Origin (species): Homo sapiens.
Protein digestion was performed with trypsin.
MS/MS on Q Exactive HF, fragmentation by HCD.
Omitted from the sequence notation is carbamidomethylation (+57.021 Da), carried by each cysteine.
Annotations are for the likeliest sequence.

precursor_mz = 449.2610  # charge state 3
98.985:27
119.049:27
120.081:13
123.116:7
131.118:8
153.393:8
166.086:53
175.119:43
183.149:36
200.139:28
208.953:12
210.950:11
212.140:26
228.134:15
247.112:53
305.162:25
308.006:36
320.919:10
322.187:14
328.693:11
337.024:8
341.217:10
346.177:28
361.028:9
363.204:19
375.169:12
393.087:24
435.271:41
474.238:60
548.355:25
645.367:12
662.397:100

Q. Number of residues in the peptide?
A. 11 residues in total.

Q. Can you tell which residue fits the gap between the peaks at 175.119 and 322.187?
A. The spacing of 147.068 matches phenylalanine (F), whose residue mass is 147.068.

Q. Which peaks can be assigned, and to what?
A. 662.397 (y5); 474.238 (b4); 247.112 (b2); 175.119 (y1); 435.271 (y3); 346.177 (b3); 200.139 (int VQ-CO); 305.162 (y2-NH3); 548.355 (y4); 228.134 (int VQ); 322.187 (y2); 120.081 (immonium F); 375.169 (int M[+15.9949]VQ); 645.367 (y5-NH3); 341.217 (int INL)

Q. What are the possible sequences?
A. VM[+15.9949]VQPINLIFR, 99%

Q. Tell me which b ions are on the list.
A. b2, b3 and b4.

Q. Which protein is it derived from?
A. Small nuclear ribonucleoprotein E (SNRPE, P62304), residues 13 to 23.

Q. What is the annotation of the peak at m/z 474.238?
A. The identity of the m/z 474.238 peak is b4: the first 4 residues (VMVQ), charge 1+.